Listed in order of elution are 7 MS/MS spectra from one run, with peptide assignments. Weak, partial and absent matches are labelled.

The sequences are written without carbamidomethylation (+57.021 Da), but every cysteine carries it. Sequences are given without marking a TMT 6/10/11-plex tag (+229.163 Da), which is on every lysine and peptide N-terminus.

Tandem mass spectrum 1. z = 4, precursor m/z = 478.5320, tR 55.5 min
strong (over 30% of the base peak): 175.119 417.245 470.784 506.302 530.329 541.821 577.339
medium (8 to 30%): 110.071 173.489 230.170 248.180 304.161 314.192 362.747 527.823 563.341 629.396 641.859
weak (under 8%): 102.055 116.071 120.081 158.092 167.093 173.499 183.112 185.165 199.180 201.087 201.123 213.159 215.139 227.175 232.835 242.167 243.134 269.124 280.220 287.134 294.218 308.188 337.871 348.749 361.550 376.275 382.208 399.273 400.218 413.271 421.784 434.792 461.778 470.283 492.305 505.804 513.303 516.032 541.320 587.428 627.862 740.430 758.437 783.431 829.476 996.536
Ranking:
  KHTDAAAEVLLER (almost certain, 99%)
Monoisotopic mass: 1910.0991 Da
Taxon: Sus scrofa
Matched peaks: imm. E (102.055), imm. H (110.071), y1-NH3 (158.092), y1 (175.119), int(VL-CO) (185.165), int(LL-CO) (199.180), int(AE) (201.087), int(VL) (213.159), int(LE-CO) (215.139), int(LL) (227.175), intact tag (230.170), b2(3+) (242.167), int(LE) (243.134), y2-NH3 (287.134), b1(2+) (294.218), y2 (304.161), b4(3+) (314.192), b5(3+) (337.871), b6(3+) (361.550), b2(2+) (362.747), y3-NH3 (400.218), b3(2+) (413.271), y3 (417.245), b4-H2O(2+) (461.778), b4(2+) (470.784), b5(2+) (506.302), y4-NH3 (513.303), y4 (530.329), b6(2+) (541.821), b7(2+) (577.339), b1 (587.428), y5 (629.396), b8(2+) (641.859), y6-H2O (740.430), y6 (758.437), y7 (829.476)

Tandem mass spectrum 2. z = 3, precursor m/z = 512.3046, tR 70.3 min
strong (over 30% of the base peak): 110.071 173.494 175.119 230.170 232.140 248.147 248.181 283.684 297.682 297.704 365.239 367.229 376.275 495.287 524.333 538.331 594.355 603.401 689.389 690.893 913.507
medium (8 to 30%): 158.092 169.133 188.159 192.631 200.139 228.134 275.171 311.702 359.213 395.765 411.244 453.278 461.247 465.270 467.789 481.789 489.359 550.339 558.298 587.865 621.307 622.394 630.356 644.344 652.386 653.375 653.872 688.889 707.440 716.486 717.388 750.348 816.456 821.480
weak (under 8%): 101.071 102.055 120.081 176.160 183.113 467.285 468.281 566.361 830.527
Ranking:
  RTVFTRAIEGR (less likely, 25%)
  EGVELQVSSK at M+1 (less likely, 10%)
Matched peaks (top candidate): imm. E (102.055), imm. F (120.081), y1-NH3 (158.092), y1 (175.119), intact tag (230.170), y2 (232.140), b4(2+) (367.229), b8(2+) (587.865), b9(2+) (652.386)

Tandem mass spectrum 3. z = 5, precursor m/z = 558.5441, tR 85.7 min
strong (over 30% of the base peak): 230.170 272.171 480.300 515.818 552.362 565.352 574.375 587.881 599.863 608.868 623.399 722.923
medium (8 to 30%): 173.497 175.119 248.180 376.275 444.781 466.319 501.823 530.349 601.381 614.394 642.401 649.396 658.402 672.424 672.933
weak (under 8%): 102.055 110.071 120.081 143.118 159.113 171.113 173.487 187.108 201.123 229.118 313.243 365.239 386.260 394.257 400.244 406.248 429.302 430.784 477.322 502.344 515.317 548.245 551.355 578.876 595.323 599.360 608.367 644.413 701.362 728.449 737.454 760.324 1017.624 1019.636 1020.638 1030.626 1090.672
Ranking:
  KAETAAVSVEVAATAKPTK (almost certain, 99%)
Monoisotopic mass: 2787.6881 Da
Matched peaks: imm. E (102.055), int(AV-CO) (143.118), int(VS-CO) (159.113), int(AV) (171.113), int(VS) (187.108), int(VE-CO) (201.123), int(VE) (229.118), intact tag (230.170), y1 (376.275), b3(2+) (394.257), int(AK) (429.302), b4(2+) (444.781), y4(2+) (466.319), y2 (477.322), b5(2+) (480.300), b6(2+) (515.818), int(TAK) (530.349), y6(2+) (552.362), b7(2+) (565.352), y3 (574.375), y7-H2O(2+) (578.876), y7(2+) (587.881), b8-H2O(2+) (599.863), b8(2+) (608.868), y8-H2O(2+) (614.394), y8(2+) (623.399), b9-H2O(2+) (649.396), b9(2+) (658.402), y9(2+) (672.933), b10(2+) (722.923), y10-H2O(2+) (728.449), y10(2+) (737.454), b6 (1030.626)

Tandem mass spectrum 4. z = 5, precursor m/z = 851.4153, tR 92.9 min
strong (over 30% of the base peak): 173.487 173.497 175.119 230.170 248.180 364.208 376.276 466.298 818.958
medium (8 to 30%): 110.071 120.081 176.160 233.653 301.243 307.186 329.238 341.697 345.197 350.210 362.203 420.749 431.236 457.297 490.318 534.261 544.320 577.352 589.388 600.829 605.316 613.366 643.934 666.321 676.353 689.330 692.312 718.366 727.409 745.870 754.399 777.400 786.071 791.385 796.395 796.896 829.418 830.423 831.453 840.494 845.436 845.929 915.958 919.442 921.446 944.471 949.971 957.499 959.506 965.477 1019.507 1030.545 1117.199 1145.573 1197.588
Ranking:
  VHFNLPEDDKGSEASSEGGM[Oxidation]VTINQTRPDSFQER at M+1 (more likely than not, 80%)
  VHFNLP[Oxidation]EDDKGSEASSEGGMVTINQTRPDSFQER at M+1 (less likely, 10%)
Matched peaks (top candidate): imm. H (110.071), imm. F (120.081), y1 (175.119), intact tag (230.170), b2(2+) (233.653), a1 (301.243), b3(2+) (307.186), b1 (329.238), b4(2+) (364.208), b5(2+) (420.749), b2 (466.298), b3 (613.366), y5 (666.321), y11(2+) (689.330), b4 (727.409), y12(2+) (745.870), y13(2+) (796.395), y13(2+) M+1 (796.896), b5 (840.494), y14(2+) (845.929), y15(2+) (919.442), b22(3+) (921.446)

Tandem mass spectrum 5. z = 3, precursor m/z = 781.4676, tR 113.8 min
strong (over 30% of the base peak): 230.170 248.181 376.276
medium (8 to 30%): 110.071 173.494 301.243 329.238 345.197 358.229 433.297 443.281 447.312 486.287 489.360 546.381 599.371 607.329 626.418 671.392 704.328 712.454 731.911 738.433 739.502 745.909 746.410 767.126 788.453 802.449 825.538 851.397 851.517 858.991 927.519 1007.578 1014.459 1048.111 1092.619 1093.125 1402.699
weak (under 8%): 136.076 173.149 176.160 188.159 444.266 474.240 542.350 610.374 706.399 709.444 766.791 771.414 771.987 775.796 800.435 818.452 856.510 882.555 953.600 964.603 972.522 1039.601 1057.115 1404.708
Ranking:
  QAVAYRQMSLLLRRPPGR at M+1 (about even, 45%)
Matched peaks: imm. Y (136.076), b1 (358.229), b4 (599.371), y6 (738.433), b11(2+) (745.909), b11(2+) M+1 (746.410), b12(2+) (802.449), y7 (851.517), y8 (964.603)

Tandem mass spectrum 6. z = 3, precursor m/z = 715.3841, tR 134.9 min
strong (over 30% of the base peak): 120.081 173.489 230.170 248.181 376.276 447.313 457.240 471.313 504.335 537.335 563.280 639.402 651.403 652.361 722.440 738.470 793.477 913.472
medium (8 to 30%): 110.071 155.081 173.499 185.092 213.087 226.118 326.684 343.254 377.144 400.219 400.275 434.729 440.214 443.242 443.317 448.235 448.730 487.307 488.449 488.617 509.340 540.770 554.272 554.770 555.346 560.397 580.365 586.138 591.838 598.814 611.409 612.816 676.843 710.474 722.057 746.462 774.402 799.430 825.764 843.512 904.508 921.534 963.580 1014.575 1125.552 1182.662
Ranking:
  LGHDFNPNVQAAFQK (highly likely, 90%)
Monoisotopic mass: 2143.1580 Da
Taxon: Sus scrofa
Matched peaks: imm. H (110.071), imm. F (120.081), intact tag (230.170), b4(2+) (326.684), b1 (343.254), y1 (376.276), int(DFN) (377.144), b5(2+) (400.219), b2 (400.275), b6-H2O(2+) (448.235), b6-NH3(2+) (448.730), b6(2+) (457.240), y2-NH3 (487.307), y2 (504.335), a3 (509.340), b3 (537.335), b8-NH3(2+) (554.272), b8-NH3(2+) M+1 (554.770), y3 (651.403), b4 (652.361), y4 (722.440), y5 (793.477), b5 (799.430), y6-NH3 (904.508), b6 (913.472), y6 (921.534)

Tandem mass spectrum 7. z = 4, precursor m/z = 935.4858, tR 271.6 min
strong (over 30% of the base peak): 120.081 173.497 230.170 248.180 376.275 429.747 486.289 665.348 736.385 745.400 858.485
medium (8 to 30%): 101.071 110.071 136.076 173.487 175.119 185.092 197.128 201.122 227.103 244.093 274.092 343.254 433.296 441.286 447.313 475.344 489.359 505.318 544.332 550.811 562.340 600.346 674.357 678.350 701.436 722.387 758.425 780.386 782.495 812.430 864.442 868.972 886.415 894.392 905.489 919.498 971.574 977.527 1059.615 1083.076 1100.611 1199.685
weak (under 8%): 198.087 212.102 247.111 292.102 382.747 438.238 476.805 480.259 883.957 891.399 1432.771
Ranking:
  ATAASNLIEVFVDGQSVM[Oxidation]VEPGTTVLQACEK (about even, 60%)
  ATAASNLIEVFVDGQSVMVEP[Oxidation]GTTVLQACEK (less likely, 30%)
Matched peaks (top candidate): imm. Q (101.071), imm. F (120.081), intact tag (230.170), y1 (376.275), y6-H2O(2+) (480.259), y2 (505.318), b4 (544.332), y3 (665.348), y4 (736.385), b6 (745.400), b7 (858.485), y5 (864.442), b8 (971.574), y6 (977.527), b9 (1100.611), b10 (1199.685), y11 (1432.771)

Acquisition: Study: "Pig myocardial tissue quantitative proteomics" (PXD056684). Sampled organism(s): Sus scrofa domesticus. The study asks how low cumulative doses of doxorubicin affect the myocardium of pigs with pre-existing left ventricular pressure overload from aortic banding. Sixteen pigs were split into control, doxorubicin, banding and banding plus doxorubicin groups, and the heart tissue was analysed by TMT10plex quantitative proteomics, with groups mixed within each multiplex run. Experimental condition: strain: Large White; material: myocardial tissue. Protease for the digest: trypsin. The fragmentation method was HCD, and the measurements were made on Orbitrap Fusion.